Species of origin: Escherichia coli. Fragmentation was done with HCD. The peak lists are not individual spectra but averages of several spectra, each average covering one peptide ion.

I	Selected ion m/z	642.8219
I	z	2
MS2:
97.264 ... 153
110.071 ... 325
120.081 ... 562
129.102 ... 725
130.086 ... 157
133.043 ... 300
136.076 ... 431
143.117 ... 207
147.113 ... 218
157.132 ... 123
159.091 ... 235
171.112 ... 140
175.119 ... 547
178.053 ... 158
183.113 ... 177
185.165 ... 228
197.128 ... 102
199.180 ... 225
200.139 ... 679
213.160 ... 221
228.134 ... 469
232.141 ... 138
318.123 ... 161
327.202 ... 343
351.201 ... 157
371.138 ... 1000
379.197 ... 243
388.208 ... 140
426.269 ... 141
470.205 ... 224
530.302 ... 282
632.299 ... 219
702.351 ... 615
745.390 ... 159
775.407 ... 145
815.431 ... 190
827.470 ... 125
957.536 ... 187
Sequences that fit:
  Q(-17.03)VC(+57.02)VLGN(+0.98)GQLGR 0.99
Modified residues: cyclisation to pyroglutamate on Q1, carbamidomethylation on C3 and deamidation on N7 | Formula: C53H89N17O18S | Explained intensity: 32% | From protein: N5-carboxyaminoimidazole ribonucleotide synthase (purK, P09029) | Position in protein: 3-14
Matched peaks:
  133.043 immonium C(cam)
  175.119 y1
  183.113 a2
  232.141 y2
  371.138 b3
  470.205 b4
  530.302 y5
  702.351 y7
  815.431 y8